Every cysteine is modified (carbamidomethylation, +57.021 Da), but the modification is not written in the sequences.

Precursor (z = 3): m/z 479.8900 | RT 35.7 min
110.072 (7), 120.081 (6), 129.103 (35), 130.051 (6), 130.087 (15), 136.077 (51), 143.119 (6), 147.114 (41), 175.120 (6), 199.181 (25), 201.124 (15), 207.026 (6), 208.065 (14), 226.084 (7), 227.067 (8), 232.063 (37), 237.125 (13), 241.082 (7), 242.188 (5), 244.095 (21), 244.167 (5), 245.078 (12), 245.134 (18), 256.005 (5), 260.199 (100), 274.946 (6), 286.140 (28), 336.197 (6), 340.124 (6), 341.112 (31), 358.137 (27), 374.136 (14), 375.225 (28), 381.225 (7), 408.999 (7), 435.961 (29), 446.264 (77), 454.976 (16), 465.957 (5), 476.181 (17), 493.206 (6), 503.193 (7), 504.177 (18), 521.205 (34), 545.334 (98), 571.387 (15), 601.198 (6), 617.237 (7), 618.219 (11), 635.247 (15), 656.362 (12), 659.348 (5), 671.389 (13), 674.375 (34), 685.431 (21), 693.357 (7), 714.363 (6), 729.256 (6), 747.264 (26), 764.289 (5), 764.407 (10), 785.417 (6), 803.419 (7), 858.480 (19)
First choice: QDNYNEEVADLK
Reliability: high, 99%
Also possible: none found
Mods: none; Elemental formula: C60H92N16O25; Calculated mass: 1436.6420 Da; Explained intensity: 66%; Cleavages seen: 10 of 11; Taxon: Homo sapiens; Precursor neutral mass: 1436.648 Da; Stretches of unproven order: Q1-D2
Peak assignments:
147.114,y1
260.199,y2
375.225,y3
446.264,y4
545.334,y5
674.375,y6
803.419,y7
244.095,b2
358.137,b3
521.205,b4
635.247,b5
764.289,b6
129.103,y1-H2O
130.087,y1-NH3
242.188,y2-H2O
656.362,y6-H2O
785.417,y7-H2O
226.084,b2-H2O
227.067,b2-NH3
340.124,b3-H2O
341.112,b3-NH3
503.193,b4-H2O
504.177,b4-NH3
617.237,b5-H2O
618.219,b5-NH3
747.264,b6-NH3
493.206,a4
286.140,VAD internal
136.077,immonium Y

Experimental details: The sample was taken from Homo sapiens. The sample was digested using trypsin. Tandem mass spectra were obtained by HCD.